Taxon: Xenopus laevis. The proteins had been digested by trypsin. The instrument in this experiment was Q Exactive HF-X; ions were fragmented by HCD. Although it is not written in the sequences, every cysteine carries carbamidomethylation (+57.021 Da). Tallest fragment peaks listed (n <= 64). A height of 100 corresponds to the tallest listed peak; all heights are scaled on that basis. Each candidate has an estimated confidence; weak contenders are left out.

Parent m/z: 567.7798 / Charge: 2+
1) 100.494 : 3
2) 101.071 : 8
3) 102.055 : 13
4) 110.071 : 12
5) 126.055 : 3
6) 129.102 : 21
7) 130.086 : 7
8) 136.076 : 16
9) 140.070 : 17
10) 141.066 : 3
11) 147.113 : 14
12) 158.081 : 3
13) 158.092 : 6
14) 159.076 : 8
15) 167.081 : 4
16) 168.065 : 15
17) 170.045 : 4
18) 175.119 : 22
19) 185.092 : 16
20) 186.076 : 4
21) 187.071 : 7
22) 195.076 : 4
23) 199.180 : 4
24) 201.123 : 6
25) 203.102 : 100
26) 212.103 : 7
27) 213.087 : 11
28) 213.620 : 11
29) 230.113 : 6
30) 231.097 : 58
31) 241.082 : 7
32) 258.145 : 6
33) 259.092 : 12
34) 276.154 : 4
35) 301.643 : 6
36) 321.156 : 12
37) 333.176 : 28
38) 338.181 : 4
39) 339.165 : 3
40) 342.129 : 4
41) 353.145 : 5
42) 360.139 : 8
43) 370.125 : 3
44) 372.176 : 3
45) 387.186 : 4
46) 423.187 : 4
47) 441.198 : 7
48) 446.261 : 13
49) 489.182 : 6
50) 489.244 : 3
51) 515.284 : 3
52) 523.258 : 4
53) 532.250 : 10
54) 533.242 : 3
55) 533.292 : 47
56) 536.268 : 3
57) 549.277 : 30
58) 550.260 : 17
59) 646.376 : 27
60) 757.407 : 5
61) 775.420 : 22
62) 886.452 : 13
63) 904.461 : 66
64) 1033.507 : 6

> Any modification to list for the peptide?
The answer is no.

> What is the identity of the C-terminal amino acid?
That is lysine (K).

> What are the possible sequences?
TEEEISLGEK (very high)

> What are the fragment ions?
102.055: imm E; 129.102: y1-H2O; 130.086: y1-NH3; 147.113: y1; 159.076: internal GE-CO; 187.071: internal GE; 201.123: internal IS; 203.102: a2; 213.087: b2-H2O; 231.097: b2; 241.082: internal EE-H2O; 258.145: y2-H2O; 259.092: internal EE; 276.154: y2; 333.176: y3; 342.129: b3-H2O; 360.139: b3; 372.176: internal EEI; 387.186: internal SLGE; 446.261: y4; 489.182: b4; 515.284: y5-H2O; 533.292: y5; 646.376: y6; 757.407: y7-H2O; 775.420: y7; 886.452: y8-H2O; 904.461: y8; 1033.507: y9

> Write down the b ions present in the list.
b2, b3 and b4.

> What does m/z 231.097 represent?
Peak at m/z 231.097, assigned b2: the first 2 residues (TE), charge 1+.

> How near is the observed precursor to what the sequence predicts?
-0.1 ppm, based on a calculated m/z of 567.7799.

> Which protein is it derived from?
Fibrinogen like 2 L homeolog precursor (fgl2.L, Q5U565), residues 20 to 29.